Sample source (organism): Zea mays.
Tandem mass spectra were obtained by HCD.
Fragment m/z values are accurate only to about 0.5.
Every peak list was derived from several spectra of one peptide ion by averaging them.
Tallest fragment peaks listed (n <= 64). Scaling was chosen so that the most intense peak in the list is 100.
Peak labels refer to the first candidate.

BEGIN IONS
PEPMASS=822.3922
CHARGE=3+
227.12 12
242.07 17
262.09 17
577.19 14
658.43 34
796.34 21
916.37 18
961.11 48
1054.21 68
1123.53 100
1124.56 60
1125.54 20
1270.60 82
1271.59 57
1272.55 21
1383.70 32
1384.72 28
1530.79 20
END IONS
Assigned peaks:
658.43  y6
1123.53  y11
1270.60  y12 +F
1383.70  y13 +L
1530.79  y14 +F
961.11  y17^2 +EN[Deamidated]F
1054.21  y19^2 +GE
242.07  b2-NH3
1124.56  y11 isotope
1271.59  y12 isotope
1384.72  y13 isotope
Match: EEVGEEN[Deamidated]FFLFGAEAHEIAGLR (confidence 90%)
Modified residues: deamidation on N7
Molecular formula: C111H161N27O37
Intensity explained: 82%
Cleavages seen: 7 of 21
Residues whose order the peaks leave open: E1-V3, G4-E5, E6-F8, G12-H16, E17-R22